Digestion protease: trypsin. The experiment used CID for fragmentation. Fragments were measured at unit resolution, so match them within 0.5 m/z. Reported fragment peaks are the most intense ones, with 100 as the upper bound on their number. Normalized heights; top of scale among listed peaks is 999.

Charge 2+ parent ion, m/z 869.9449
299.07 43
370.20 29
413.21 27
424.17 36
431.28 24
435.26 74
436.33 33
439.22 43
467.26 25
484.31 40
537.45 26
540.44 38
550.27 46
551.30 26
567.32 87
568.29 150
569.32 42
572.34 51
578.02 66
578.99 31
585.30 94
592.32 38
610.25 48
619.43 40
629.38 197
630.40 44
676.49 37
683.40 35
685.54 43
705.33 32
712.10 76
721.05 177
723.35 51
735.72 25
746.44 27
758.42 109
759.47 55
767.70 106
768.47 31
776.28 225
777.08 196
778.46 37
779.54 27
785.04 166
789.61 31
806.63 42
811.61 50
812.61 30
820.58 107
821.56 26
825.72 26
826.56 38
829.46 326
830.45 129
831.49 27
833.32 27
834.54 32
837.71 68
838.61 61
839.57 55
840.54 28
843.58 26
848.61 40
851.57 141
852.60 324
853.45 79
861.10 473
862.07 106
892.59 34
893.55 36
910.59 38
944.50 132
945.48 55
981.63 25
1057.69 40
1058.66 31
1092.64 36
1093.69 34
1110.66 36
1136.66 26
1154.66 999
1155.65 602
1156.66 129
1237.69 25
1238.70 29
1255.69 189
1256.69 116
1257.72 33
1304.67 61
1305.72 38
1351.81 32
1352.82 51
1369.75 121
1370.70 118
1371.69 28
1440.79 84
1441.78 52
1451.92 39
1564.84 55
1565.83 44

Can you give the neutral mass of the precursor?
1737.875 Da, obtained as 2 × (m/z − 1.00728).

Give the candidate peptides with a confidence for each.
VAQANTPLDAEGHFIR (near certain)

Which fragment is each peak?
370.20 = b4, 435.26 = y3, 467.26 = b5-NH3, 484.31 = b5, 567.32 = b6-H2O, 568.29 = b6-NH3, 569.32 = b6-NH3 isotope, 572.34 = y4, 585.30 = b6, 629.38 = y5, 630.40 = y5 isotope, 721.05 = y13 2+, 758.42 = y6, 759.47 = y6 isotope, 778.46 = b8-NH3, 785.04 = y14 2+, 820.58 = y15 2+, 829.46 = y7, 830.45 = y7 isotope, 861.10 = p-H2O 2+, 893.55 = b9-NH3, 910.59 = b9, 944.50 = y8, 945.48 = y8 isotope, 981.63 = b10, 1092.64 = b11-H2O, 1110.66 = b11, 1136.66 = y10-H2O, 1154.66 = y10, 1155.65 = y10 isotope, 1237.69 = y11-H2O, 1238.70 = y11-NH3, 1255.69 = y11, 1256.69 = y11 isotope, 1304.67 = b13, 1305.72 = b13 isotope, 1369.75 = y12, 1370.70 = y12 isotope, 1440.79 = y13, 1441.78 = y13 isotope, 1564.84 = b15, 1565.83 = b15 isotope

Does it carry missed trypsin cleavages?
No.